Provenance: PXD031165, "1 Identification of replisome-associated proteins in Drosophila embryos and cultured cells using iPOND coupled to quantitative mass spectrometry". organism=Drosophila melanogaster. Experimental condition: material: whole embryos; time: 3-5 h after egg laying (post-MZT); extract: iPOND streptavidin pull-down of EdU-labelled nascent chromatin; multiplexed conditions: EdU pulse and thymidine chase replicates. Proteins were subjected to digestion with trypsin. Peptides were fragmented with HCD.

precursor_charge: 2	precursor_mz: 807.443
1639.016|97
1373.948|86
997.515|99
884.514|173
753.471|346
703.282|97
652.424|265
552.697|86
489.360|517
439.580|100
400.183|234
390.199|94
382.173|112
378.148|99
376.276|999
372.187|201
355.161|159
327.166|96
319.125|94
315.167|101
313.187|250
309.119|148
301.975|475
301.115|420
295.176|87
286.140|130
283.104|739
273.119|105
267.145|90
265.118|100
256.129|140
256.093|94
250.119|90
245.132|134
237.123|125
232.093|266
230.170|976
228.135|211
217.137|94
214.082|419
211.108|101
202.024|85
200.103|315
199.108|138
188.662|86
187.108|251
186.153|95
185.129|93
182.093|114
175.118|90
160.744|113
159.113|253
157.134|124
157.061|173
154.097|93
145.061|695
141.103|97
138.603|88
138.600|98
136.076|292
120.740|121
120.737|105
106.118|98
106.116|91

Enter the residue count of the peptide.
It has 13 residues.

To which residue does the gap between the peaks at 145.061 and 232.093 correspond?
The separation is 87.032, consistent with serine (S) at residue mass 87.032.

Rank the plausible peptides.
* SGSSVQAIMTYLK(tmt) 0.99

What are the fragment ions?
immonium Y: 136.08
b2: 145.06
b3-H2O: 214.08
intact tag: 230.17
b3: 232.09
b4-H2O: 301.12
int(QAI): 313.19
int(SVQ): 315.17
b4: 319.13
y1: 376.28
b5-H2O: 400.18
y2: 489.36
y3: 652.42
y4: 753.47
y5: 884.51

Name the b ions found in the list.
b2, b3 and b4.

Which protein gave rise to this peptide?
CG3509 protein (CG3509, A0APA7), residues 117 to 129 (shared; other genes: 1).